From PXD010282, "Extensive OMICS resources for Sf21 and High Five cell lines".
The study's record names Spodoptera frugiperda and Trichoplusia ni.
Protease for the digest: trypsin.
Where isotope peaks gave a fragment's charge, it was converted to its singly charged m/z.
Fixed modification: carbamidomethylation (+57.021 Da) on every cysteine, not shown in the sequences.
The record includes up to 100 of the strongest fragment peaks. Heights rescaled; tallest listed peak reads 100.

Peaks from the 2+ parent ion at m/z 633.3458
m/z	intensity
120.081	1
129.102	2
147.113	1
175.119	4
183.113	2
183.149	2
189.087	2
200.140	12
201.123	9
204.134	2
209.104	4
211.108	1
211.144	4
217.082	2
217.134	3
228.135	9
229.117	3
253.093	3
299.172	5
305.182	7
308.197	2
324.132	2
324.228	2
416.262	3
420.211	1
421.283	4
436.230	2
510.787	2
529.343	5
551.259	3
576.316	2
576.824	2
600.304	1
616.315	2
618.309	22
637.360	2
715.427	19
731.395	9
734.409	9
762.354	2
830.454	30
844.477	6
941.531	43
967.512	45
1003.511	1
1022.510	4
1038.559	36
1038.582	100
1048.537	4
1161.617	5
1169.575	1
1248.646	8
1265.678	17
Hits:
1. NLAHDWLQLR | fairly confident
Elemental formula: C57H88N18O15; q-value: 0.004; Protein's organism: Trichoplusia ni; Precursor neutral mass: 1264.677 Da; Order taken from the database: Q8-L9
Peaks accounted for:
967.51 y7
830.45 y6
715.43 y5
1265.68 parent
200.14 a2
228.14 b2
299.17 b3
529.34 y4
175.12 y1
551.26 b5
416.26 y3
436.23 b4
324.13 internal AHD
576.32 y9^2
211.11 b2-NH3